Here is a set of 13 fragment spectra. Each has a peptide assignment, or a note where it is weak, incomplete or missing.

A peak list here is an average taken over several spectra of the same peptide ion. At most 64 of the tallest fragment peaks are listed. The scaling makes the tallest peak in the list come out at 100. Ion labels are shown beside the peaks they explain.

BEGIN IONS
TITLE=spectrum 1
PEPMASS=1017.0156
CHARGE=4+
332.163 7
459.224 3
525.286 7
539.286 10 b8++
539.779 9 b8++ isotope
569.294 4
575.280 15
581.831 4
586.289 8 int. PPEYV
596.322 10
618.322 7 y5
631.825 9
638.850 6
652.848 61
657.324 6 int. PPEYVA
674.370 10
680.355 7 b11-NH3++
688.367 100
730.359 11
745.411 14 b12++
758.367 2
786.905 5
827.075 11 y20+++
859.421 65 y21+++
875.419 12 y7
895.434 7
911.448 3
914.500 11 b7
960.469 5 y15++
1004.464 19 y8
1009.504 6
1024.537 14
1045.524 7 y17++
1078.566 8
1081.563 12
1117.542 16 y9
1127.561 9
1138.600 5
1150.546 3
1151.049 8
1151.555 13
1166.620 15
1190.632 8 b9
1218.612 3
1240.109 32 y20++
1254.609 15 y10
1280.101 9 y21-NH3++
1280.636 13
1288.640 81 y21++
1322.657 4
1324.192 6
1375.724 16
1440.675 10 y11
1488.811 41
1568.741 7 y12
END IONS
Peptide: LLWLNHHYIN(+0.98)ALPPEYVATHLQWHIEQENIDTR
Confidence: 55%
Not ruled out: LLWLN(+0.98)HHYINALPPEYVATHLQWHIEQENIDTR, 35%

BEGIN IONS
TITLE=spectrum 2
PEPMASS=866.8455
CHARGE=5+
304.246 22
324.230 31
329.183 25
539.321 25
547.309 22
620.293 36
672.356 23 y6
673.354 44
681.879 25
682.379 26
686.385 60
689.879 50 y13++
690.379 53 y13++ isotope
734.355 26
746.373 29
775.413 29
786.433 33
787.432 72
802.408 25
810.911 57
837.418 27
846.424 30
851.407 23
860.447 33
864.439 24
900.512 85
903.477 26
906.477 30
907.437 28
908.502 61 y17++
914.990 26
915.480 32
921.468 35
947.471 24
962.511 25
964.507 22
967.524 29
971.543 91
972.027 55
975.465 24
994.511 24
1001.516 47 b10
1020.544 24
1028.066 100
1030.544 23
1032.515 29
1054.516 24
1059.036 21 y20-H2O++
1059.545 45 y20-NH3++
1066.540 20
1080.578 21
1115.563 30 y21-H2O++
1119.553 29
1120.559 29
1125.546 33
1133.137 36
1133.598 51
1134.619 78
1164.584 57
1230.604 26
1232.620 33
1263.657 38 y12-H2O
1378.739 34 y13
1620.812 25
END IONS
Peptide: LTVEDLTGGN(+0.98)FTITN(+0.98)GGVFGSLMSTPIINPPQSAILGM(+15.99)HAIK
Confidence: 55%

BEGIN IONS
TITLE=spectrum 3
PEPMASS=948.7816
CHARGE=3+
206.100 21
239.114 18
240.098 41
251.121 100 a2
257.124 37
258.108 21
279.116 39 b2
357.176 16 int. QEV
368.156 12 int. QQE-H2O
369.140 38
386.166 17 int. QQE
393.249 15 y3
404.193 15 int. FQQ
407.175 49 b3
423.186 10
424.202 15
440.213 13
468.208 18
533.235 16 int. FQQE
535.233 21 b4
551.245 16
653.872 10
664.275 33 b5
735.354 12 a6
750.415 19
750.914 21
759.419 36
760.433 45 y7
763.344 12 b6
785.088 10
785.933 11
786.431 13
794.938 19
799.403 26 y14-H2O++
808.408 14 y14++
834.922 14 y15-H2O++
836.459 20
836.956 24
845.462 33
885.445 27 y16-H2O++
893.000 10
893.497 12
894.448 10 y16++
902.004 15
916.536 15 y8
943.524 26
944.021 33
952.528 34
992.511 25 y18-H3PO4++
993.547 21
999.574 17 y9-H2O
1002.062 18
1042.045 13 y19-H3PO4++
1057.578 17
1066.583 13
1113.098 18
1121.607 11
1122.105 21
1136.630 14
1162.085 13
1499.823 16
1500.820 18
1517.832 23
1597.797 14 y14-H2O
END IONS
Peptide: MFQQEVT(+79.97)ITAPNGLH(+79.97)TRPAAQFVK
Confidence: 90%

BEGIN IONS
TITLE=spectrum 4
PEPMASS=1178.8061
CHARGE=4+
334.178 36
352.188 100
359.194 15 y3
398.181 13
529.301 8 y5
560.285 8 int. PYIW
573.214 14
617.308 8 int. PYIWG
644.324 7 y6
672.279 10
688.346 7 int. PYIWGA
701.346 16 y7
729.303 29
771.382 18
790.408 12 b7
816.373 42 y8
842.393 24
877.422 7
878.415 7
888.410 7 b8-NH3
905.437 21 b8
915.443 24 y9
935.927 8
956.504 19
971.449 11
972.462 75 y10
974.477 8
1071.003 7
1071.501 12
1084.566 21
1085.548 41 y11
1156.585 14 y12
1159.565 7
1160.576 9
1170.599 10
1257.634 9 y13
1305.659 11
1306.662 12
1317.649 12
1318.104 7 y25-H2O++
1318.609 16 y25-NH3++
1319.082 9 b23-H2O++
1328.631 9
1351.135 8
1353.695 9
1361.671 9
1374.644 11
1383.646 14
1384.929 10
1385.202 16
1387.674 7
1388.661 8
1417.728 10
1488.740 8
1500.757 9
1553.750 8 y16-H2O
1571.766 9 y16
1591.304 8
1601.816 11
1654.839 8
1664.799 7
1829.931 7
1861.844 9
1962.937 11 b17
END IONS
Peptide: LTNFSNLDPDMLNKPFDPN(+0.98)N(+0.98)DYSIPYIWGATAIGVN(+0.98)GDAVDPK
Confidence: 60%
Not ruled out: LTNFSNLDPDMLN(+0.98)KPFDPN(+0.98)NDYSIPYIWGATAIGVN(+0.98)GDAVDPK, 15%; LTNFSNLDPDMLN(+0.98)KPFDPNN(+0.98)DYSIPYIWGATAIGVN(+0.98)GDAVDPK, 15%

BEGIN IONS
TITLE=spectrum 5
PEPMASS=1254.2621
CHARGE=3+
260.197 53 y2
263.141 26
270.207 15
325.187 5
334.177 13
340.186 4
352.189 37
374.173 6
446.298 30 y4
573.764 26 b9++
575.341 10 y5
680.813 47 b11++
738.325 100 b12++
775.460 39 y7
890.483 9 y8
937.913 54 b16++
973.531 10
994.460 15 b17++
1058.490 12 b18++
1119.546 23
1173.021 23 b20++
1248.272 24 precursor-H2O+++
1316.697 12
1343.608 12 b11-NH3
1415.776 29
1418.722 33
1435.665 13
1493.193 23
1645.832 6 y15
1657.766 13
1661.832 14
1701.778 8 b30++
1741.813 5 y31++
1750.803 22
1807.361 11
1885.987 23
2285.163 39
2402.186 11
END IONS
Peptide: MFN(+0.98)RPNRNDVDDGVQDIQNDVN(+0.98)QLADSLESVLK
Confidence: 20%
Not ruled out: MFNRPN(+0.98)RNDVDDGVQDIQNDVN(+0.98)QLADSLESVLK, 20%; MFNRPNRN(+0.98)DVDDGVQDIQNDVN(+0.98)QLADSLESVLK, 20%; MFN(+0.98)RPNRNDVDDGVQDIQN(+0.98)DVNQLADSLESVLK, 10%

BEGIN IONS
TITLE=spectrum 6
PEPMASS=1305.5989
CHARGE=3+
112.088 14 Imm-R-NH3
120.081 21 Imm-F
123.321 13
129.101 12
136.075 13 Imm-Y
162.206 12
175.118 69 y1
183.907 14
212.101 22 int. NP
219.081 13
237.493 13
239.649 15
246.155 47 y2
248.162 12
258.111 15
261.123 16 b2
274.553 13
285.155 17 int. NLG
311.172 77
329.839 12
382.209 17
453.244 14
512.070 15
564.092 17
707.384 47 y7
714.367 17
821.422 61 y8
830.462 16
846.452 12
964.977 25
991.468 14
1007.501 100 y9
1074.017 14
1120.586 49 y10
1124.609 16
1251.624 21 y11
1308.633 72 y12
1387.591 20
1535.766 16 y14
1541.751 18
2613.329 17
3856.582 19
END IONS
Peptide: LM(+15.99)PN(+0.98)VAAFN(+0.98)SDNPANPYMEGEVNLGMIWNGSAFVAR
Confidence: 25%
Not ruled out: LM(+15.99)PN(+0.98)VAAFNSDNPAN(+0.98)PYMEGEVNLGMIWNGSAFVAR, 25%; LM(+15.99)PN(+0.98)VAAFNSDN(+0.98)PANPYMEGEVNLGMIWNGSAFVAR, 25%

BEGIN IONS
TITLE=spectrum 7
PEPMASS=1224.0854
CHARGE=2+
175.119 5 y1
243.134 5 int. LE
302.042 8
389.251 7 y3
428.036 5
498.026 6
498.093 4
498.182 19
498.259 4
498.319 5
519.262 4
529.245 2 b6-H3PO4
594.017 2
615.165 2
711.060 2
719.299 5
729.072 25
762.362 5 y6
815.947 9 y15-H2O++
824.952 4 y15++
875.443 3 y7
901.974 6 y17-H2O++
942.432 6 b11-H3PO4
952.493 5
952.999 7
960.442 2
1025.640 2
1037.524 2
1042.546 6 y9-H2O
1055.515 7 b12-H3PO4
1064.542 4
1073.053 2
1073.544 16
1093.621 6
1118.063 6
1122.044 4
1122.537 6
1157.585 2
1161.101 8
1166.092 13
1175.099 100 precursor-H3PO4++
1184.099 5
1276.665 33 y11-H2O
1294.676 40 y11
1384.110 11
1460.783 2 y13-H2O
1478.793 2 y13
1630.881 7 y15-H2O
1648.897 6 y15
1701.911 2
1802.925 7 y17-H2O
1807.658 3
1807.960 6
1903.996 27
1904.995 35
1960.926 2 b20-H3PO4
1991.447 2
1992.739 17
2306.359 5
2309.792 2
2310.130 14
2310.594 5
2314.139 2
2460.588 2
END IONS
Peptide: MGST(+79.97)GIGN(+0.98)GIAIPHGKLEEDTLR
Confidence: 60%
Not ruled out: MGS(+79.97)TGIGN(+0.98)GIAIPHGKLEEDTLR, 25%

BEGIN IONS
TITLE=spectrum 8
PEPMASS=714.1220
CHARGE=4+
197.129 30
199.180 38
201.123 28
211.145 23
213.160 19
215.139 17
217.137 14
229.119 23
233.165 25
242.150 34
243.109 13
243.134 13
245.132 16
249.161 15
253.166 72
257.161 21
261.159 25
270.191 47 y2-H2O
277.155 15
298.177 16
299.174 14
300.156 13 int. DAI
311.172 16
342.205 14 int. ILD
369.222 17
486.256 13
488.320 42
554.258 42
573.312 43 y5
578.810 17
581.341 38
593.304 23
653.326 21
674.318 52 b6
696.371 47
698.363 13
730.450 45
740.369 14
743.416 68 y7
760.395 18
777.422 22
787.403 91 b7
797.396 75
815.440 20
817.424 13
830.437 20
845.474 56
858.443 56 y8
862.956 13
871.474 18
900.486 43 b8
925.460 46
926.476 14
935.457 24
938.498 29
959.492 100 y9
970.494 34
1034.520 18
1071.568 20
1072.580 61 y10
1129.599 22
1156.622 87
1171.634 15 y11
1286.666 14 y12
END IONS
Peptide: MKDDAIIILDPVN(+0.98)QDVITDGLNNGIR
Confidence: 90%

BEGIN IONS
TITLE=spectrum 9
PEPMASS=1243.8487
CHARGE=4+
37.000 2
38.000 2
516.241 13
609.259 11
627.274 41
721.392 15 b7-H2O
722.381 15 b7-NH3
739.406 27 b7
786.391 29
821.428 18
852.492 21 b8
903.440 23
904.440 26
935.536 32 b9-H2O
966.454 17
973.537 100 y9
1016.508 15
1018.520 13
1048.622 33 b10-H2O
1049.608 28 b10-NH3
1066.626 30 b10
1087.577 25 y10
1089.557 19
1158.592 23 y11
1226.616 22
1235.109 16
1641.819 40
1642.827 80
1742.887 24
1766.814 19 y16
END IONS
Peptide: LVGQNQVITIPEGN(+0.98)TQPLEYFAAEYQMGLSNM(+15.99)MEANPGVDTFLPK
Confidence: 25%
Not ruled out: LVGQNQVITIPEGN(+0.98)TQPLEYFAAEYQMGLSNMM(+15.99)EANPGVDTFLPK, 20%; LVGQNQVITIPEGNTQPLEYFAAEYQMGLSN(+0.98)M(+15.99)MEANPGVDTFLPK, 5%; LVGQNQVITIPEGN(+0.98)TQPLEYFAAEYQM(+15.99)GLSNMMEANPGVDTFLPK, 5%

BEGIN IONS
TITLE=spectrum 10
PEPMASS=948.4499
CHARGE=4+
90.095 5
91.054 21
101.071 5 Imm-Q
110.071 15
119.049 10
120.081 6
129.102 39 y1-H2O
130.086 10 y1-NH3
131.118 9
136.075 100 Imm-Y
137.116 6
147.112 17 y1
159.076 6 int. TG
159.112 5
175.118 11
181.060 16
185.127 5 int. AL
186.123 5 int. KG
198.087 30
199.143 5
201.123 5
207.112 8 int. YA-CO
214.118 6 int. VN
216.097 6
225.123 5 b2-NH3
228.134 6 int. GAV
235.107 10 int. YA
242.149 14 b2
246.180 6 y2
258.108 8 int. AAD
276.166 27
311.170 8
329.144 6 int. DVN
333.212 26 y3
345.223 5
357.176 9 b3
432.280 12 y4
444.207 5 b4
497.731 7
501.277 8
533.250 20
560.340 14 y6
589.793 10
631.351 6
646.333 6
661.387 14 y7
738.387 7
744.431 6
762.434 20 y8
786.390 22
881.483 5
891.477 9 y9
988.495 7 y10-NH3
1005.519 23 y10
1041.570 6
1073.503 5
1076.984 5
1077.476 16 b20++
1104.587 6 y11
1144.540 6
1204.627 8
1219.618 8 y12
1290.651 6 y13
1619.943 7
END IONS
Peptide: LQDSKGNDTDTYALKDTN(+0.98)GN(+0.98)LYAADVNETTGAVSVK
Confidence: 40%
Not ruled out: LQDSKGN(+0.98)DTDTYALKDTN(+0.98)GNLYAADVNETTGAVSVK, 40%; LQDSKGN(+0.98)DTDTYALKDTNGN(+0.98)LYAADVNETTGAVSVK, 10%

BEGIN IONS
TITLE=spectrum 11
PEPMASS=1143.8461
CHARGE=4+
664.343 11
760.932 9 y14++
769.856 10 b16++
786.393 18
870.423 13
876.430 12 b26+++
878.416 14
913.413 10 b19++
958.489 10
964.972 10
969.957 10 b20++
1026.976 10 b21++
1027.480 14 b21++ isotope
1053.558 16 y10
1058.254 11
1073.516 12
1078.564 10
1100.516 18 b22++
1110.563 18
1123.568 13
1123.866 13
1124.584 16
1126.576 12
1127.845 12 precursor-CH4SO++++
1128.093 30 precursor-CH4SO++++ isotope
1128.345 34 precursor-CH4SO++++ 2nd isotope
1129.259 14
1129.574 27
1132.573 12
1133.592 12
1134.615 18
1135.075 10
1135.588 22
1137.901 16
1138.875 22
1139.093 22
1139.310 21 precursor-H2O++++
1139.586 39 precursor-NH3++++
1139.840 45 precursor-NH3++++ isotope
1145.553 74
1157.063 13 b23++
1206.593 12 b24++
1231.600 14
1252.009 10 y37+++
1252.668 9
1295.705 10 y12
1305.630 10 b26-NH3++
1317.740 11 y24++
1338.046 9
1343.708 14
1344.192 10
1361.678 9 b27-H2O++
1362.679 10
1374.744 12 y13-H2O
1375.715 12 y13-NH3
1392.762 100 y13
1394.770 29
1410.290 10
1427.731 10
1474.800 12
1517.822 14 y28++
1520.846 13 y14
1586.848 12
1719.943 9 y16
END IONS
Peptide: M(+15.99)DGNKQEAALGAGAAHSEALNFIVNTILAQKPELSAQLTAIGHR
Confidence: 90%

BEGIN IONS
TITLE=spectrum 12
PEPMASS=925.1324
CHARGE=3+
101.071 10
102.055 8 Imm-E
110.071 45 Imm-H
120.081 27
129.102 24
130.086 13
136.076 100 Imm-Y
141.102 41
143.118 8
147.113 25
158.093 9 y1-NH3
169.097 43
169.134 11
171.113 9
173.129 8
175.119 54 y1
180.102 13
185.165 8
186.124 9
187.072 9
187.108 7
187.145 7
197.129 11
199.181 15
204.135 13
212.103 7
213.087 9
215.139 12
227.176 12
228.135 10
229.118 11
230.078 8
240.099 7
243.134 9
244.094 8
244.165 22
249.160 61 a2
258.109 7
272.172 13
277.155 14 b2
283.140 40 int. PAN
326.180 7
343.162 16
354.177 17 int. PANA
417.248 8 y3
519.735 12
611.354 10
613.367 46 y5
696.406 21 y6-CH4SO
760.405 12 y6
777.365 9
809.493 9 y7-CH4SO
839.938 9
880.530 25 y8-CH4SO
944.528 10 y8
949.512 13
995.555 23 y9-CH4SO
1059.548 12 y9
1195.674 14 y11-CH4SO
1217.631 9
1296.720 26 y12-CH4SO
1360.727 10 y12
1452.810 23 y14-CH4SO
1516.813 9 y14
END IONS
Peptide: LYPANATTNSSHGVTSIDAIM(+15.99)PVLER
Confidence: 90%

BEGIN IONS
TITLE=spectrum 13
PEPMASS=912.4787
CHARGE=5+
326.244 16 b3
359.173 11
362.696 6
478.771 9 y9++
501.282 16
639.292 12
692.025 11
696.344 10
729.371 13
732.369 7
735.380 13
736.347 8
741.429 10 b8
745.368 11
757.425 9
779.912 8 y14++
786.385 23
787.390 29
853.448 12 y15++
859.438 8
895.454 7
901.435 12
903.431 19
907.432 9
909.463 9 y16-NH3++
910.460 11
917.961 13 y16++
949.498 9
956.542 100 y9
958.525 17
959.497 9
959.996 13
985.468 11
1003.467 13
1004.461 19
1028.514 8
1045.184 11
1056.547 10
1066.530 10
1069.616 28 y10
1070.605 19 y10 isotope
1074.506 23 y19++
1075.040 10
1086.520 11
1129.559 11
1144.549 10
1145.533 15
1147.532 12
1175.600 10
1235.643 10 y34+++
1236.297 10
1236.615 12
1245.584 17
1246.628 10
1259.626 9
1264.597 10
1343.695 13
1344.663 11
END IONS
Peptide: LLVMGGGIIGLEMGTVYHALGSQIDVVEM(+15.99)FDQVIPAADKDIVK
Confidence: 25%
Not ruled out: LLVMGGGIIGLEM(+15.99)GTVYHALGSQIDVVEMFDQVIPAADKDIVK, 20%; LLVM(+15.99)GGGIIGLEMGTVYHALGSQIDVVEMFDQVIPAADKDIVK, 10%

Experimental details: The biological source of the sample is Escherichia coli. The experiment used HCD for fragmentation.